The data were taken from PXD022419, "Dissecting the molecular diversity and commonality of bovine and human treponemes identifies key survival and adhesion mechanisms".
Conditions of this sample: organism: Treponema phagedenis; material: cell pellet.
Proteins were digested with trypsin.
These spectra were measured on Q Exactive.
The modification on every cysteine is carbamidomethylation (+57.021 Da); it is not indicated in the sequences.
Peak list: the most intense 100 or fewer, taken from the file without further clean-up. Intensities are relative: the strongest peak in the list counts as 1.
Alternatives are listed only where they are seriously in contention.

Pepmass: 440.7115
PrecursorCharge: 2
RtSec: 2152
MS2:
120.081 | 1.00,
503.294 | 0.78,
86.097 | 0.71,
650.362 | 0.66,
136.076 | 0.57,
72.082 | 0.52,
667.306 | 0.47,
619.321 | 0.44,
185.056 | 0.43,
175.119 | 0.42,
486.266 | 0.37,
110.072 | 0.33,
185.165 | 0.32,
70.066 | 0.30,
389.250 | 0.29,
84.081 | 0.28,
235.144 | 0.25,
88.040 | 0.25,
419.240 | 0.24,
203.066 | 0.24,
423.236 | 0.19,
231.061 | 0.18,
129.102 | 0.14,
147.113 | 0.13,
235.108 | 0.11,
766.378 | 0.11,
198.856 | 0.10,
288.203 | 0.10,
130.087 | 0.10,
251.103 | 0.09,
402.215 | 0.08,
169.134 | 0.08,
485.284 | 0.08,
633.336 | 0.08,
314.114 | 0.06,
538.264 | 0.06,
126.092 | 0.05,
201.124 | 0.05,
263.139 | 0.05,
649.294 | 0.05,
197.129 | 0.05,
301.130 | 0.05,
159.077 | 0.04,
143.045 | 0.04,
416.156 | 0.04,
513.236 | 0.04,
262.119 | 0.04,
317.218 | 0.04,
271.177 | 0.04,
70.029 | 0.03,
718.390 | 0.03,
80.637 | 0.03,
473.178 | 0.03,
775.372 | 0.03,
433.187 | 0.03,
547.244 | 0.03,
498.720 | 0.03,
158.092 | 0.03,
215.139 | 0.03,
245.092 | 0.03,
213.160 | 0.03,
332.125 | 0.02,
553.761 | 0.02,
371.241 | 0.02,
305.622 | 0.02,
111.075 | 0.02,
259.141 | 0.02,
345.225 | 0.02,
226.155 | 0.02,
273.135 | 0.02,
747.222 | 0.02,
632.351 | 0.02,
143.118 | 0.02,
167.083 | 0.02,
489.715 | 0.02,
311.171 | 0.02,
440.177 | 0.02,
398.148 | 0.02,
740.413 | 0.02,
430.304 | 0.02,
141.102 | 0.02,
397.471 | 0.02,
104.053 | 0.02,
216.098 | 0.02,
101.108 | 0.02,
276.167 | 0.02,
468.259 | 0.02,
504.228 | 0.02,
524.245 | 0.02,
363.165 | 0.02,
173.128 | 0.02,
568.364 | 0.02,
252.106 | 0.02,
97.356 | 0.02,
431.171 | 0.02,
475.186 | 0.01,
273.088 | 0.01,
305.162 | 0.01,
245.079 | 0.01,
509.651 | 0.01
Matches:
* DDFNTLR (very high, 99%)
Mass error: -0.2 ppm; Cleavages seen: 5 of 6; Precursor neutral mass: 879.408 Da; Residues the ladder does not order: none
Fragment ions: 86.097: immonium L/I | 88.040: a1 | 120.081: immonium F | 158.092: y1-NH3 | 175.119: y1 | 197.129: int TL-H2O | 203.066: a2 | 215.139: int TL | 216.098: int NT | 231.061: b2 | 262.119: int FN | 271.177: y2-NH3 | 288.203: y2 | 363.165: int FNT | 371.241: y3-H2O | 389.250: y3 | 485.284: y4-H2O | 486.266: y4-NH3 | 503.294: y4 | 632.351: y5-H2O | 633.336: y5-NH3 | 650.362: y5